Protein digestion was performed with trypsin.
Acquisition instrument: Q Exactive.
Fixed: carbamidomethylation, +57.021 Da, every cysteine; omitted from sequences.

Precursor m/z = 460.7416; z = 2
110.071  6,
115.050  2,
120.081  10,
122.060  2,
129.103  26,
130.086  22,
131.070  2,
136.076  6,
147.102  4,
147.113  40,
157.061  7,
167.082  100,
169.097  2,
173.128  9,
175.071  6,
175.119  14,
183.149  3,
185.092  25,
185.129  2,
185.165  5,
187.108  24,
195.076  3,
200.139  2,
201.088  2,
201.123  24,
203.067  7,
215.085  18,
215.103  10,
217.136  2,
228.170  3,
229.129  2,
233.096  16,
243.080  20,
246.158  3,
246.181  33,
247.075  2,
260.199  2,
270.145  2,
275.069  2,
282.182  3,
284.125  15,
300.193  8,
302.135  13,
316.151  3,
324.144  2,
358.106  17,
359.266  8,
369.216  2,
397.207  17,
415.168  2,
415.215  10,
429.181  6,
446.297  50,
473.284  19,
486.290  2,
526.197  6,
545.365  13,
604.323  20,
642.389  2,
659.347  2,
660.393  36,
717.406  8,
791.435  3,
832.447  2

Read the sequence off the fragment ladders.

A neutral mass of 919.469 Da follows from the precursor at m/z 460.7416 with charge 2+.

y ions in order from the C-terminus, measured from water plus a proton (19.018):
y1 147.113: +128.095 = K
y2 246.181: +99.068 = V
y3 359.266: +113.085 = L/I
y4 446.297: +87.031 = S
y5 545.365: +99.068 = V
y6 660.393: +115.028 = D
y7 791.435: +131.042 = M
The last y ion falls 129.04 short of MH+, which corresponds to E

Matched peptide: EMDVSLVK. Calculated mass: 919.468 Da. Caveat: nothing in these steps tells L from I.

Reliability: very high
What each peak is:
* 446.297 = y4
* 147.113 = y1
* 660.393 = y6
* 246.181 = y2
* 129.103 = y1-H2O
* 130.086 = y1-NH3
* 243.080 = b2-H2O
* 358.106 = b3-H2O
* 233.096 = a2
* 284.125 = int DVS-H2O
* 302.135 = int DVS
* 545.365 = y5
* 415.215 = int DVSL
* 359.266 = y3
* 300.193 = int VSL
* 282.182 = int VSL-H2O
* 791.435 = y7
* 228.170 = y2-H2O